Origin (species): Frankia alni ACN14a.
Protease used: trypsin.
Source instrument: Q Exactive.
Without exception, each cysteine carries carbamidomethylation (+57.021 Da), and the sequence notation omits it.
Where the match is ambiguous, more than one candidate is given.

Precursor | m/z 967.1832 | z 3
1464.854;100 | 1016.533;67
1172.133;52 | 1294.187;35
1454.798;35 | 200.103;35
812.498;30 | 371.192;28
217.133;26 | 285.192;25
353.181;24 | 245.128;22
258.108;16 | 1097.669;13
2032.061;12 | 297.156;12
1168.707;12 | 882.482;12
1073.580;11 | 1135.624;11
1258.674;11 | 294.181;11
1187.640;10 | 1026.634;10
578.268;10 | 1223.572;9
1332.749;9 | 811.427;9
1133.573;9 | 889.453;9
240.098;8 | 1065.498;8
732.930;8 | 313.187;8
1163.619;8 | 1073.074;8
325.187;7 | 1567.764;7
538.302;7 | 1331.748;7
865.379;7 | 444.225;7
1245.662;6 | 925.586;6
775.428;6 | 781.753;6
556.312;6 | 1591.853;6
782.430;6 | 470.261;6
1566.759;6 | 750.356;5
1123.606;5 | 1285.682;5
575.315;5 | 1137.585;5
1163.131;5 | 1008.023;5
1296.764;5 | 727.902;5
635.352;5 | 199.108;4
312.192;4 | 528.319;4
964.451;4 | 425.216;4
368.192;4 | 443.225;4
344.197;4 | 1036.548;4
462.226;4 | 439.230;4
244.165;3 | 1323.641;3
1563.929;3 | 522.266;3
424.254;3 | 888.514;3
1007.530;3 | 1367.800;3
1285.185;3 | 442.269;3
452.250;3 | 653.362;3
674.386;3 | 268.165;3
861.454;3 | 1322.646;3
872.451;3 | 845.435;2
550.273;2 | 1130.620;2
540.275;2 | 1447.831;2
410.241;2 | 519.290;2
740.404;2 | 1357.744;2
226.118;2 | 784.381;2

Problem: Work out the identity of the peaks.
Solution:
mz,ion
462.226,y4
575.315,y5 +L
674.386,y6 +V
775.428,y7 +T
888.514,y8 +L
1130.620,y11 +GNA
1187.640,y12 +G
1258.674,y13 +A
1357.744,y14 +V
1454.798,y15 +P
727.902,y15 2+
1591.853,y16 +H
2032.061,y21
1016.533,y21 2+
1073.074,y22 2+ +L
1123.606,y23 2+ +T
1172.133,y24 2+ +P
1245.662,y25 2+ +F
1294.187,y26 2+ +P
200.103,b3 +AGA
313.187,b4 +I
410.241,b5 +P
1163.131,b25 2+
444.225,y4-H2O
1007.530,y21-H2O 2+
1008.023,y21-NH3 2+
1163.619,y24-NH3 2+
1285.185,y26-H2O 2+
1285.682,y26-NH3 2+
285.192,a4
268.165,LPG internal
294.181,PTL-H2O internal
312.192,PTL internal
325.187,LPGG internal
556.312,PFPTL internal
578.268,PGGTQH internal
653.362,PFPTLP internal
1073.580,y22 2+ iso1

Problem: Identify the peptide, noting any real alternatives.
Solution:
1. AGAIPFPTLPGGTQHPVAGGNALTVLATDR [99%]

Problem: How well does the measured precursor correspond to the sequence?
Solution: theoretical_mz=967.1857; error=-2.6 ppm.